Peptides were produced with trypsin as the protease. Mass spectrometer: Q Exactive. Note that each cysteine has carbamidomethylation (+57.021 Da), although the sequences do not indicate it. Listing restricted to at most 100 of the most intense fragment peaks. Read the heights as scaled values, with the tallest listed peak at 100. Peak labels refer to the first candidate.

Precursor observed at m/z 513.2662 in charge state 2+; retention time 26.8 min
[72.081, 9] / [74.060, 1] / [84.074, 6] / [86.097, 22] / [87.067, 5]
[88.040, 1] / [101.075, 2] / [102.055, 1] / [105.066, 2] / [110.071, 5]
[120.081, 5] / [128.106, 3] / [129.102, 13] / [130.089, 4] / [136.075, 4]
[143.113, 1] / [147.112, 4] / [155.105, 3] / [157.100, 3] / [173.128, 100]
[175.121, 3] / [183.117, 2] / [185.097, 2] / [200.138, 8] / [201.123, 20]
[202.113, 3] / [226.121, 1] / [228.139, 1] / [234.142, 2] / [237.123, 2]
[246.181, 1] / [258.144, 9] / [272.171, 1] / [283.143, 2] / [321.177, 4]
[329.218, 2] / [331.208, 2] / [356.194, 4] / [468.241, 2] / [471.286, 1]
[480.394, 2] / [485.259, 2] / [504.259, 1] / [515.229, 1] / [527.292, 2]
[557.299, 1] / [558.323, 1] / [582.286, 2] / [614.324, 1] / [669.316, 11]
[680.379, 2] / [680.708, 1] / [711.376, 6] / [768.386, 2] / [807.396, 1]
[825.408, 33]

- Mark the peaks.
  147.112 [y1]; 234.142 [y2]; 321.177 [y3]; 468.241 [y4]; 582.286 [y5]; 669.316 [y6]; 768.386 [y7]; 825.408 [y8]; 201.123 [b2]; 258.144 [b3]; 129.102 [y1-H2O]; 807.396 [y8-H2O]; 173.128 [a2]; 504.259 [p-H2O 2+]; 72.081 [immonium V]; 86.097 [immonium L/I]; 120.081 [immonium F]

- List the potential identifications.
  SIGVSNFSSK [0.99]

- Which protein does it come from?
  (wild Malaysian banana) hypothetical protein (GSMUA_99000.1, A0A8D7EWN5, Musa acuminata), residues 160 to 169 (not unique: other genes encoding it, 3).

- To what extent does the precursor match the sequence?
  The mass error is -1.0 ppm, as the calculated m/z is 513.2667.

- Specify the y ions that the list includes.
  y1, y2, y3, y4, y5, y6, y7 and y8.

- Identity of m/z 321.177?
  m/z 321.177: y3, the last 3 residues (SSK), charge 1+.